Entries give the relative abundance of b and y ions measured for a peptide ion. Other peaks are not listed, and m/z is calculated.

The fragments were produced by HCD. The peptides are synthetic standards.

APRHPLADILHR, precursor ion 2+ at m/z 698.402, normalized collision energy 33
Mz 1221.685 Int 290 (b11);
Mz 1084.626 Int 220 (b10);
Mz 1071.606 Int 450 (y9);
Mz 971.542 Int 70 (b9);
Mz 934.547 Int 569 (y8);
Mz 858.458 Int 929 (b8);
Mz 837.494 Int 40 (y7);
Mz 743.431 Int 60 (b7);
Mz 724.410 Int 40 (y6);
Mz 672.394 Int 30 (b6);
Mz 662.883 Int 90 (y11++);
Mz 653.373 Int 60 (y5);
Mz 614.357 Int 400 (y10++);
Mz 611.346 Int 90 (b11++);
Mz 542.817 Int 40 (b10++);
Mz 538.346 Int 999 (y4);
Mz 536.307 Int 110 (y9++);
Mz 486.275 Int 100 (b9++);
Mz 467.777 Int 30 (y8++);
Mz 462.257 Int 210 (b4);
Mz 429.733 Int 100 (b8++);
Mz 425.262 Int 50 (y3);
Mz 325.198 Int 420 (b3);
Mz 312.178 Int 80 (y2);
Mz 175.119 Int 969 (y1);
Mz 169.097 Int 30 (b2)

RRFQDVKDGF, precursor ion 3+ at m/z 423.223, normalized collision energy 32
Mz 802.432 Int 34 (b6);
Mz 703.363 Int 68 (b5);
Mz 680.325 Int 34 (y6);
Mz 565.298 Int 51 (y5);
Mz 551.791 Int 356 (b9++);
Mz 523.281 Int 542 (b8++);
Mz 465.767 Int 508 (b7++);
Mz 460.278 Int 68 (b3);
Mz 401.720 Int 135 (b6++);
Mz 352.185 Int 999 (b5++);
Mz 294.672 Int 34 (b4++);
Mz 223.108 Int 220 (y2);
Mz 166.086 Int 593 (y1);
Mz 157.108 Int 51 (b2++)

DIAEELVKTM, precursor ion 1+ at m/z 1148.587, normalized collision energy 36
Mz 999.536 Int 90 (b9);
Mz 849.439 Int 10 (y7);
Mz 770.393 Int 70 (b7);
Mz 720.396 Int 20 (y6);
Mz 671.325 Int 400 (b6);
Mz 591.353 Int 40 (y5);
Mz 558.241 Int 999 (b5);
Mz 478.269 Int 110 (y4);
Mz 429.198 Int 470 (b4);
Mz 379.201 Int 380 (y3);
Mz 300.155 Int 360 (b3);
Mz 251.106 Int 60 (y2);
Mz 229.118 Int 240 (b2)

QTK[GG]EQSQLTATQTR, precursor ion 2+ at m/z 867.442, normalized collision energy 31
Mz 1504.771 Int 100 (y12);
Mz 1262.634 Int 559 (y11);
Mz 1133.591 Int 689 (y10);
Mz 1057.527 Int 60 (b8);
Mz 1005.532 Int 999 (y9);
Mz 918.500 Int 350 (y8);
Mz 816.385 Int 30 (b6);
Mz 803.413 Int 100 (y13++);
Mz 790.442 Int 579 (y7);
Mz 752.889 Int 270 (y12++);
Mz 677.358 Int 879 (y6);
Mz 601.294 Int 100 (b4);
Mz 576.310 Int 559 (y5);
Mz 505.273 Int 410 (y4);
Mz 472.251 Int 170 (b3);
Mz 404.225 Int 230 (y3);
Mz 276.167 Int 170 (y2);
Mz 175.119 Int 110 (y1)

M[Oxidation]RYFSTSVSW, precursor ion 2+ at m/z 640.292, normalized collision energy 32
Mz 1075.488 Int 270 (b9);
Mz 988.456 Int 410 (b8);
Mz 889.387 Int 390 (b7);
Mz 802.355 Int 100 (b6);
Mz 701.308 Int 80 (b5);
Mz 614.276 Int 110 (b4);
Mz 538.247 Int 50 (b9++);
Mz 467.207 Int 20 (b3);
Mz 351.157 Int 30 (b5++);
Mz 304.144 Int 20 (b2);
Mz 292.129 Int 999 (y2);
Mz 205.097 Int 759 (y1)

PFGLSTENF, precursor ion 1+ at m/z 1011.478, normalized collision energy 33
Mz 914.425 Int 10 (y8);
Mz 846.399 Int 70 (b8);
Mz 767.357 Int 20 (y7);
Mz 732.356 Int 120 (b7);
Mz 603.314 Int 20 (b6);
Mz 597.251 Int 20 (y5);
Mz 510.219 Int 30 (y4);
Mz 502.266 Int 190 (b5);
Mz 415.234 Int 360 (b4);
Mz 409.172 Int 30 (y3);
Mz 302.150 Int 999 (b3);
Mz 280.129 Int 110 (y2);
Mz 245.128 Int 250 (b2);
Mz 166.086 Int 40 (y1)

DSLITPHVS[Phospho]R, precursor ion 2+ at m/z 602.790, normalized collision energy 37
Mz 889.429 Int 80 (y7);
Mz 776.345 Int 140 (y6);
Mz 675.297 Int 310 (y5);
Mz 578.245 Int 100 (y4);
Mz 530.282 Int 130 (b5);
Mz 429.234 Int 210 (b4);
Mz 342.117 Int 50 (y2);
Mz 316.150 Int 999 (b3);
Mz 203.066 Int 969 (b2);
Mz 175.119 Int 549 (y1)

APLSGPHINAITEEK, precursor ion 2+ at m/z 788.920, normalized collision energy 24
Mz 1430.727 Int 200 (b14);
Mz 1408.743 Int 210 (y13);
Mz 1301.685 Int 390 (b13);
Mz 1295.659 Int 360 (y12);
Mz 1208.627 Int 300 (y11);
Mz 1172.642 Int 100 (b12);
Mz 1151.605 Int 380 (y10);
Mz 1071.595 Int 370 (b11);
Mz 958.510 Int 70 (b10);
Mz 917.494 Int 210 (y8);
Mz 804.410 Int 270 (y7);
Mz 773.430 Int 220 (b8);
Mz 753.402 Int 739 (y14++);
Mz 715.867 Int 300 (b14++);
Mz 704.875 Int 769 (y13++);
Mz 690.367 Int 110 (y6);
Mz 660.346 Int 100 (b7);
Mz 651.346 Int 100 (b13++);
Mz 648.333 Int 999 (y12++);
Mz 604.817 Int 230 (y11++);
Mz 576.306 Int 90 (y10++);
Mz 506.246 Int 360 (y4);
Mz 426.235 Int 120 (b5);
Mz 405.198 Int 70 (y3);
Mz 369.213 Int 150 (b4);
Mz 282.181 Int 120 (b3);
Mz 276.155 Int 340 (y2);
Mz 169.097 Int 200 (b2);
Mz 147.113 Int 180 (y1)

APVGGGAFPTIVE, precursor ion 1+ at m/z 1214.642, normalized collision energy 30
Mz 1143.604 Int 20 (y12);
Mz 1067.588 Int 100 (b12);
Mz 968.520 Int 180 (b11);
Mz 947.483 Int 20 (y10);
Mz 855.436 Int 130 (b10);
Mz 754.388 Int 70 (b9);
Mz 705.382 Int 240 (y6);
Mz 657.336 Int 999 (b8);
Mz 558.313 Int 839 (y5);
Mz 510.267 Int 759 (b7);
Mz 439.230 Int 480 (b6);
Mz 382.208 Int 50 (b5);
Mz 360.213 Int 40 (y3);
Mz 325.187 Int 60 (b4);
Mz 268.166 Int 60 (b3);
Mz 247.129 Int 60 (y2);
Mz 169.097 Int 60 (b2);
Mz 148.060 Int 10 (y1)

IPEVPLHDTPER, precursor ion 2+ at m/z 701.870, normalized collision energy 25
Mz 1192.596 Int 83 (y10);
Mz 1063.553 Int 42 (y9);
Mz 964.485 Int 874 (y8);
Mz 901.478 Int 83 (b8);
Mz 754.348 Int 83 (y6);
Mz 645.328 Int 999 (y11++);
Mz 617.289 Int 42 (y5);
Mz 596.801 Int 83 (y10++);
Mz 532.280 Int 208 (y9++);
Mz 502.262 Int 166 (y4);
Mz 482.746 Int 208 (y8++);
Mz 439.255 Int 333 (b4);
Mz 340.187 Int 166 (b3);
Mz 211.144 Int 83 (b2)

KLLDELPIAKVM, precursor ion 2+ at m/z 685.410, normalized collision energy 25
Mz 1241.717 Int 40 (y11);
Mz 1128.633 Int 60 (y10);
Mz 1121.693 Int 100 (b10);
Mz 1015.549 Int 40 (y9);
Mz 993.598 Int 300 (b9);
Mz 922.561 Int 160 (b8);
Mz 900.522 Int 50 (y8);
Mz 771.480 Int 20 (y7);
Mz 712.424 Int 160 (b6);
Mz 658.396 Int 120 (y6);
Mz 610.884 Int 999 (b11++);
Mz 599.340 Int 30 (b5);
Mz 561.343 Int 120 (y5);
Mz 497.303 Int 20 (b9++);
Mz 470.297 Int 70 (b4);
Mz 448.259 Int 50 (y4);
Mz 405.242 Int 20 (b7++);
Mz 377.222 Int 90 (y3);
Mz 355.270 Int 30 (b3);
Mz 249.127 Int 100 (y2);
Mz 242.186 Int 30 (b2);
Mz 150.058 Int 30 (y1)

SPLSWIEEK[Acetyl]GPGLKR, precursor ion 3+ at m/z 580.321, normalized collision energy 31
Mz 1168.668 Int 120 (y10);
Mz 1055.584 Int 330 (y9);
Mz 942.457 Int 30 (b8);
Mz 926.542 Int 180 (y8);
Mz 826.462 Int 40 (y14++);
Mz 813.414 Int 20 (b7);
Mz 797.499 Int 140 (y7);
Mz 777.936 Int 440 (y13++);
Mz 721.394 Int 999 (y12++);
Mz 684.372 Int 30 (b6);
Mz 677.878 Int 380 (y11++);
Mz 627.394 Int 470 (y6);
Mz 584.838 Int 390 (y10++);
Mz 571.287 Int 30 (b5);
Mz 570.372 Int 220 (y5);
Mz 528.296 Int 190 (y9++);
Mz 473.319 Int 40 (y4);
Mz 463.775 Int 80 (y8++);
Mz 416.298 Int 20 (y3);
Mz 399.253 Int 60 (y7++);
Mz 385.208 Int 80 (b4);
Mz 314.200 Int 90 (y6++);
Mz 303.214 Int 50 (y2);
Mz 298.176 Int 150 (b3);
Mz 285.690 Int 70 (y5++);
Mz 185.092 Int 270 (b2);
Mz 175.119 Int 100 (y1)